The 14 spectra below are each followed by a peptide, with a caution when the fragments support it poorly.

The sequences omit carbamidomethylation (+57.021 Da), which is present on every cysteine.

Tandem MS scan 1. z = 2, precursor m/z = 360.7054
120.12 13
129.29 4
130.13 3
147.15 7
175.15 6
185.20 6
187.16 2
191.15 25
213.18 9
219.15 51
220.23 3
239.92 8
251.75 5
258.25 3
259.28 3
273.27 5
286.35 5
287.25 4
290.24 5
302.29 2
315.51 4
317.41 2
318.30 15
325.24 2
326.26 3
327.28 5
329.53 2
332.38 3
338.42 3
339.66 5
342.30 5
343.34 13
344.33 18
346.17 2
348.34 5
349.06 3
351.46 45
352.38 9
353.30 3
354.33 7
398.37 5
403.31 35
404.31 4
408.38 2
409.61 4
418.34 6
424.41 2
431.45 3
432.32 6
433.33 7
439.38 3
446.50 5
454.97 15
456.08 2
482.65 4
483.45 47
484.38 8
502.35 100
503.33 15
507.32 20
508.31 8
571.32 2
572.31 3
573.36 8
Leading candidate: no peptide assigned

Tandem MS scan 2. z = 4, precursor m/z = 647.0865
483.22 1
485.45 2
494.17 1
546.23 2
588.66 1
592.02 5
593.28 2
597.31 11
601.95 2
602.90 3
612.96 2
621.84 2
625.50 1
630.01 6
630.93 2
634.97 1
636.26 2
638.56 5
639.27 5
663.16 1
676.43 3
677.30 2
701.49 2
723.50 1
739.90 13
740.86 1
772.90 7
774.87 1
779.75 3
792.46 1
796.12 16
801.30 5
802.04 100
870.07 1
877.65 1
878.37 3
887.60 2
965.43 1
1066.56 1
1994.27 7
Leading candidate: none found

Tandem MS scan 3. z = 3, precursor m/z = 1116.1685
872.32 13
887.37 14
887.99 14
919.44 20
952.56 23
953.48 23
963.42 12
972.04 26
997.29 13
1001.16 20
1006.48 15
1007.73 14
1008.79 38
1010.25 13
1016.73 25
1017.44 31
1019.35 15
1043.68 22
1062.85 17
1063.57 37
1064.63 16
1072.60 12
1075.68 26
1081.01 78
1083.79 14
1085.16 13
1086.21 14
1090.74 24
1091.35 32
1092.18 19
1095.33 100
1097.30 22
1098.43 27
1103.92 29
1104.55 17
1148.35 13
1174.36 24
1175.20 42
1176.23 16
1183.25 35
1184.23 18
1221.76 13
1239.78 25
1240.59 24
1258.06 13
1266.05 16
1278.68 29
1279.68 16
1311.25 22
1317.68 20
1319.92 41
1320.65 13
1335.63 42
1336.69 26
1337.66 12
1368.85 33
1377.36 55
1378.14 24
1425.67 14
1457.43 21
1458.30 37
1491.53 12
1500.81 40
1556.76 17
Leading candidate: none found

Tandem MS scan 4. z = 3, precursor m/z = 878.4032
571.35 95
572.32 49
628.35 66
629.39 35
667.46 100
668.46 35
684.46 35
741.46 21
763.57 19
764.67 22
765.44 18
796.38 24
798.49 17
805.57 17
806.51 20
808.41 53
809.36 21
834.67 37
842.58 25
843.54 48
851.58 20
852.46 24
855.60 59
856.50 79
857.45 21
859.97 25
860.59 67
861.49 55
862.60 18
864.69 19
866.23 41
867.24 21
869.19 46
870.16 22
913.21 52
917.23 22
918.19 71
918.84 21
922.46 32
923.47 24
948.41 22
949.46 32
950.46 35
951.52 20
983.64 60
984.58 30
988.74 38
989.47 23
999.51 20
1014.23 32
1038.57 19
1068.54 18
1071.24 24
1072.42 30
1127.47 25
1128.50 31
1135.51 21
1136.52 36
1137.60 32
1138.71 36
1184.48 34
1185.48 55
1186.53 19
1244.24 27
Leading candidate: no reliable match

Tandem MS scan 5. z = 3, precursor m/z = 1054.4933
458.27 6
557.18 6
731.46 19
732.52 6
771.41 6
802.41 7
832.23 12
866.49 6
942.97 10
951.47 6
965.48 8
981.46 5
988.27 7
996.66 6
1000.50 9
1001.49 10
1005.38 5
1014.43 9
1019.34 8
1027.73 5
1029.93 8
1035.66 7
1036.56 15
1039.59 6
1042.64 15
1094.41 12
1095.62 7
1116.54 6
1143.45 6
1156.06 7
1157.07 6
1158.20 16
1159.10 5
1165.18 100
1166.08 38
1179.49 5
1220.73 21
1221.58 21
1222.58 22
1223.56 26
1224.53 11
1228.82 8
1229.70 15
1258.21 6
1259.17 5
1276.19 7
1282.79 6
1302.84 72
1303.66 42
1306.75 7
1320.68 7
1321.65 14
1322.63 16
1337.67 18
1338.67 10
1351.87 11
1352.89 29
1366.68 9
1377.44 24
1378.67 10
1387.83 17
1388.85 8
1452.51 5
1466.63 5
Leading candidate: unidentified

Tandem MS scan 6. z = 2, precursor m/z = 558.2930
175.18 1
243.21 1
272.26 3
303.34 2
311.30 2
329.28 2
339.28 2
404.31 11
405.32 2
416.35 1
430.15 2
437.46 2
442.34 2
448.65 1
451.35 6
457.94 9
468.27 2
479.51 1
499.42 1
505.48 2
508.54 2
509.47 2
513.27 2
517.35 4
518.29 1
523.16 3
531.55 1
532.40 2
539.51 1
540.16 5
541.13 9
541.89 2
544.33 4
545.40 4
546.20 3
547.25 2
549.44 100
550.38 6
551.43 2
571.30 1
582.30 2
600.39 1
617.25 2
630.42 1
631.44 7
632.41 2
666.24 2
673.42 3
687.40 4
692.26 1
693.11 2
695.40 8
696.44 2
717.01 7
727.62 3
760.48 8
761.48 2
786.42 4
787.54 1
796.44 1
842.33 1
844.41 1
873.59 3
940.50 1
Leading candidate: QNIENITQR
Conf.: 98%
Monoisotopic mass: 1114.5731 Da; Species: Magallana gigas; Residues the ladder does not order: Q1-N2, T7-R9
Peak labels:
b3-NH3: 339.28
y3: 404.31
y3 isotope: 405.32
b4-NH3: 468.27
y4: 517.35
y4 isotope: 518.29
precursor-H2O++: 549.44
y5: 631.44
y5 isotope: 632.41
b6-NH3: 695.40
b6-NH3 isotope: 696.44
y6: 760.48
y6 isotope: 761.48
y7: 873.59

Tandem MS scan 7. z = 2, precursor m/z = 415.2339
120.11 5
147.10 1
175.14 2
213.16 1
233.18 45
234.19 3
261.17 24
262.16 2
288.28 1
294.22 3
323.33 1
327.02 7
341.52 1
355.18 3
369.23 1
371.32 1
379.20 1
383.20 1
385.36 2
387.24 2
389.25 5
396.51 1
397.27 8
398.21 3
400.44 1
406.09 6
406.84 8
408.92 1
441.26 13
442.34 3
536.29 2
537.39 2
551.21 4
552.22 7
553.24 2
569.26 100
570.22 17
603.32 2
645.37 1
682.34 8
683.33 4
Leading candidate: no peptide assigned

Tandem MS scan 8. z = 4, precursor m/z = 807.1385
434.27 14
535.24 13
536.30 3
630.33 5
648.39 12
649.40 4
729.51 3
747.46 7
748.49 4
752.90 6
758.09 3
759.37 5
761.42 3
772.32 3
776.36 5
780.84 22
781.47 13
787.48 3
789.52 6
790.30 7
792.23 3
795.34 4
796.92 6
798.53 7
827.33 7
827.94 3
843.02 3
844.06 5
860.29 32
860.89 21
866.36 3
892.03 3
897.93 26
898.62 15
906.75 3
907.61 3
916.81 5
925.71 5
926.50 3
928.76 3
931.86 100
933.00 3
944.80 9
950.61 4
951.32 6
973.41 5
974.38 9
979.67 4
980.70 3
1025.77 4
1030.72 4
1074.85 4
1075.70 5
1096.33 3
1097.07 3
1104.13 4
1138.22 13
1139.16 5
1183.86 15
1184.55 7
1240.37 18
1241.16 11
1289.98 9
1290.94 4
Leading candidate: no confident match

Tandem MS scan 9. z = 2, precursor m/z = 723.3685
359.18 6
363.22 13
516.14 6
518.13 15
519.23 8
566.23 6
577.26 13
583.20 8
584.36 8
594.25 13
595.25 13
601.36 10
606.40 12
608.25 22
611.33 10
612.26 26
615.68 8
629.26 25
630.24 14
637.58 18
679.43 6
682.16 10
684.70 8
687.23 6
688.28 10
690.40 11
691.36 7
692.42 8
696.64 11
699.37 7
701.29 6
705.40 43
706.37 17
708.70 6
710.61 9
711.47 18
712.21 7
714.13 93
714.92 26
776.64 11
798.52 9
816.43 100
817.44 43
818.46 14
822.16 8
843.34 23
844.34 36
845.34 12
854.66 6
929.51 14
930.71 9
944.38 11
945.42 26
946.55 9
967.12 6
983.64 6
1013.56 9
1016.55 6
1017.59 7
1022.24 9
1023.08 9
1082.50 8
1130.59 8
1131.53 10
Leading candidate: unidentified

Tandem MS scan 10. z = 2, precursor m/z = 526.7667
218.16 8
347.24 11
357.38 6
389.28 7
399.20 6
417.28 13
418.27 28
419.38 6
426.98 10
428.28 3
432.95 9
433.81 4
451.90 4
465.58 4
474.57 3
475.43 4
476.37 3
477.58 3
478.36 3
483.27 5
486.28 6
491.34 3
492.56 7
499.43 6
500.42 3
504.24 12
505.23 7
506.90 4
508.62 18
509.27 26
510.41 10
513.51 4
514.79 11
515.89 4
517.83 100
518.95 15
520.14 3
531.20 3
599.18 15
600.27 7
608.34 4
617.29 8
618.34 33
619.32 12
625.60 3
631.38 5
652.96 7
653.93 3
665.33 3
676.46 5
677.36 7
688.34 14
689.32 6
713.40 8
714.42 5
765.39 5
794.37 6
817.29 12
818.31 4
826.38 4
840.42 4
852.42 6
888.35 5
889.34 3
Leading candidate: EASFSLAEAK
Conf.: 99%
Monoisotopic mass: 1051.5186 Da; Residues the ladder does not order: E1-A2, S5-L6, A9-K10
Peak labels:
y2: 218.16
y3: 347.24
b4-H2O: 417.28
y4: 418.27
y4 isotope: 419.38
y8++: 426.98
b5-H2O: 504.24
precursor-H2O++: 517.83
b6-H2O: 617.29
y6: 618.34
y6 isotope: 619.32
b7-H2O: 688.34
b7-H2O isotope: 689.32
y7: 765.39
b8-H2O: 817.29
b8-H2O isotope: 818.31
y8: 852.42
b9-H2O: 888.35
b9-H2O isotope: 889.34

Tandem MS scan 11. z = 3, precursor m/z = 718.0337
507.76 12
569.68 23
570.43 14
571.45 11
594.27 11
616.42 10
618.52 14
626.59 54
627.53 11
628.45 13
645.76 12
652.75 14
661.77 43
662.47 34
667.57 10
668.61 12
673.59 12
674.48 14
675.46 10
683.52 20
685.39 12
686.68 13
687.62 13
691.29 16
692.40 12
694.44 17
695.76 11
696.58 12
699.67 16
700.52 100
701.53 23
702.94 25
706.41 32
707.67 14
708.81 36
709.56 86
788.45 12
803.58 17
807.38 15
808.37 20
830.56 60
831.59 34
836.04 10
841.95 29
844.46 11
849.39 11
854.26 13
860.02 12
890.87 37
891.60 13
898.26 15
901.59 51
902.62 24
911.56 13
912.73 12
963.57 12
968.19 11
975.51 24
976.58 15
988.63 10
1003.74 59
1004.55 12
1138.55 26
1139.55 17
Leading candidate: unidentified

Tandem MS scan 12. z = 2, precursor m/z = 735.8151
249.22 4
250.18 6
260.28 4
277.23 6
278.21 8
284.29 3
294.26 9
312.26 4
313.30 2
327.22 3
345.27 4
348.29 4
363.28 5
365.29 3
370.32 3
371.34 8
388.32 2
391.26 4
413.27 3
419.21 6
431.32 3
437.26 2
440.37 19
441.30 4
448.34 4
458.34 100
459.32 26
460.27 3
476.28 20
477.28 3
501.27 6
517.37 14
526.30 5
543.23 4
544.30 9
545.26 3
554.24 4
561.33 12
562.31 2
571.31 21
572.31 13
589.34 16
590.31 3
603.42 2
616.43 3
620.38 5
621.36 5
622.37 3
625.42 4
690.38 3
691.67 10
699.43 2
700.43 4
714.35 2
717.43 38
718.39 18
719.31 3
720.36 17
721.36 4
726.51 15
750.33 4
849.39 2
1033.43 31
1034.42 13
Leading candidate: not identified

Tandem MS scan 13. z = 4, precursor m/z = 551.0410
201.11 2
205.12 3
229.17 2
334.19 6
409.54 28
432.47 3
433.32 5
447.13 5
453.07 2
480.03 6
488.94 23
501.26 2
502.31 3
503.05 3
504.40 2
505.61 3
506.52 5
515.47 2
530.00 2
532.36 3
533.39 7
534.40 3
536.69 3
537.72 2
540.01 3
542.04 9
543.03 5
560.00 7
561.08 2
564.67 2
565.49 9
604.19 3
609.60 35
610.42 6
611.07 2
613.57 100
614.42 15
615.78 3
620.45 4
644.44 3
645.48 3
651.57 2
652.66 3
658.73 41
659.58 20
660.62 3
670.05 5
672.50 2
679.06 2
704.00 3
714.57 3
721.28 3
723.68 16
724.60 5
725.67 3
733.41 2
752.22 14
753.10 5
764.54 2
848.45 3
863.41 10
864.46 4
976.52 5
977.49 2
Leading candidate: no confident match

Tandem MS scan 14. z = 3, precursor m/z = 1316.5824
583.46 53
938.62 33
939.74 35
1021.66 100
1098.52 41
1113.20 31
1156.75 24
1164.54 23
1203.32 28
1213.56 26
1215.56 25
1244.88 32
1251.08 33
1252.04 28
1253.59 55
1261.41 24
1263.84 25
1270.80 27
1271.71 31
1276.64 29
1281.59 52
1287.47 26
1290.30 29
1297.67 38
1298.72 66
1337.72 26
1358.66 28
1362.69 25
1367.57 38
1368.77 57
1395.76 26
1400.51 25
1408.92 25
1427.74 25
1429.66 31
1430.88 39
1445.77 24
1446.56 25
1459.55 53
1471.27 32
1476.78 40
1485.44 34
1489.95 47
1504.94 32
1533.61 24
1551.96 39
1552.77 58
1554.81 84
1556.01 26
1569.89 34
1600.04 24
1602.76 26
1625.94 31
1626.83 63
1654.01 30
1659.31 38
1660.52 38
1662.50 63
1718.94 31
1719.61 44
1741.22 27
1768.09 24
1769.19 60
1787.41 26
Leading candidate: no reliable match

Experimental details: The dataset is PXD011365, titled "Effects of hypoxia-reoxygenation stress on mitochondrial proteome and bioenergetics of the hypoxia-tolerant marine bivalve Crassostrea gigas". This sample is of Magallana gigas origin. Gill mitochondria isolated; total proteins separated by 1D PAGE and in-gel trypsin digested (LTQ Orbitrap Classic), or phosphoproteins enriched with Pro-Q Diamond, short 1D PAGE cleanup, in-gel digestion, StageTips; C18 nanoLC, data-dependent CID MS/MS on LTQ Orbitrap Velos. Protease: trypsin. MS2 resolution: low (0.5 m/z tolerance).